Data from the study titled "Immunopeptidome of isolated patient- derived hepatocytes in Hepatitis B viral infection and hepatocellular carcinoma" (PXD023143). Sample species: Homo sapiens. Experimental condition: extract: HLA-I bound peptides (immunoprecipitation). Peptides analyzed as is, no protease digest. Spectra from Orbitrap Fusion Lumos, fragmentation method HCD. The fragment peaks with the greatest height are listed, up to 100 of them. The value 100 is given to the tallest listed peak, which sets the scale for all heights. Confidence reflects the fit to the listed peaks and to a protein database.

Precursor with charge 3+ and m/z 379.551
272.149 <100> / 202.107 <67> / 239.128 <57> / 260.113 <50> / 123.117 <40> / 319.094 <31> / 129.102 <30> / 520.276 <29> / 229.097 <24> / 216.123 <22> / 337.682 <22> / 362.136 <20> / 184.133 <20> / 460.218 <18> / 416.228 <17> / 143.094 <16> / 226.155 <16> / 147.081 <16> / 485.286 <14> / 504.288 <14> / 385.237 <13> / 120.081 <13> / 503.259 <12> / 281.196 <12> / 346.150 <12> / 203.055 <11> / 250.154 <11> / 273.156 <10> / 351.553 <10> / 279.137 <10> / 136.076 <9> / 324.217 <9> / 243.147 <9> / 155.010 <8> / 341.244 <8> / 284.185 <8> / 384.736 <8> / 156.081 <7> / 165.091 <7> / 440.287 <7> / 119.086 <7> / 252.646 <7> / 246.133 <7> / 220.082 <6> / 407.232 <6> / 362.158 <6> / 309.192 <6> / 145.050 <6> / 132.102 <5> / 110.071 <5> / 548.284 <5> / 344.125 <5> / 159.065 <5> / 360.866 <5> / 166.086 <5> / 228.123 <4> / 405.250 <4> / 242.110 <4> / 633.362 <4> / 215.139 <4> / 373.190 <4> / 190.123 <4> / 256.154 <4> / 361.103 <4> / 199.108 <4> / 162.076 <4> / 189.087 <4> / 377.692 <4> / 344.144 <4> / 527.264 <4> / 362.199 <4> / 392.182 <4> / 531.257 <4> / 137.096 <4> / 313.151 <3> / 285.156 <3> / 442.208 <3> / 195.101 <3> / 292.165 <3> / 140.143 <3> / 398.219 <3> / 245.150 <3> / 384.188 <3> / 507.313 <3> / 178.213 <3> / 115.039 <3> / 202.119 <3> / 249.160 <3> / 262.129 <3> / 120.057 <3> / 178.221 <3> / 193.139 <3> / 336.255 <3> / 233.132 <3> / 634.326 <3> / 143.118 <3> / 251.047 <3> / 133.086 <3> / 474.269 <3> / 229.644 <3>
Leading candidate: KYLDIPKM[Oxidation]L
Reliability: probable
Modifications: oxidation on M8; Matched intensity: 10%; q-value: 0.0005; Neutral mass: 1135.631 Da; Residues the ladder does not order: K1-Y2
Annotation:
  132.102 y(1) +L
  279.137 y(2) +M[Oxidation]
  407.232 y(3) +K
  504.288 y(4) +P
  252.646 y(4) 2+
  309.192 y(5) 2+ +I
  292.165 b(2) +KY
  405.250 b(3) +L
  520.276 b(4) +D
  633.362 b(5) +I
  215.139 y(2)-CH4SO
  440.287 y(4)-CH4SO
  136.076 imm Y